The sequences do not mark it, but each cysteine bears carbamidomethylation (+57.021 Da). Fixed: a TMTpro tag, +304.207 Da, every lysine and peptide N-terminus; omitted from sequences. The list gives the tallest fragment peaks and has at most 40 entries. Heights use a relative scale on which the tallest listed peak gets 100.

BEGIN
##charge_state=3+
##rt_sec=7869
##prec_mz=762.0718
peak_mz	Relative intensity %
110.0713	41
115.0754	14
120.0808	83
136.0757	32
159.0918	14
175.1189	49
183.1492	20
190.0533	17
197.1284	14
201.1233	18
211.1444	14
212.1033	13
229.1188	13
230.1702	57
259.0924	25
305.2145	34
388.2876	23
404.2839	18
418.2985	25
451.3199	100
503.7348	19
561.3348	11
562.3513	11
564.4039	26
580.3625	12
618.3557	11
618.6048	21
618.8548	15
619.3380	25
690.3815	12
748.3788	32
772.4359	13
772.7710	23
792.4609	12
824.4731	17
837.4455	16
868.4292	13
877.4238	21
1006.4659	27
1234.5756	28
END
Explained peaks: y1 (451.32), y2 (564.40), b4 (619.34), b5 (748.38), b6 (877.42), b7 (1006.47), b9 (1234.58), whole tag (305.21)
Sequences that fit:
1. GAGEEEEIDIMELLK	90%
Modified residues: only the fixed ones
Chemical formula: C87[13C]14H168N18[15N]4O34S
Calculated monoisotopic mass: 2283.2165 Da
Mass error: -10.0 ppm
Intensity explained: 30%
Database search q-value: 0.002
Source protein: Titin (TTN, Q8WZ42)
Residues: 9497-9511
Precursor neutral mass: 2283.194 Da
Order taken from the database: G1-E4, I8-D9, I10-L13

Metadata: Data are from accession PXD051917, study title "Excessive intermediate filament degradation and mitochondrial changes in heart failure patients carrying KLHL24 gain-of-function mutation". Organism: Homo sapiens. Digested with trypsin. Run on Orbitrap Exploris 480, fragmented with HCD.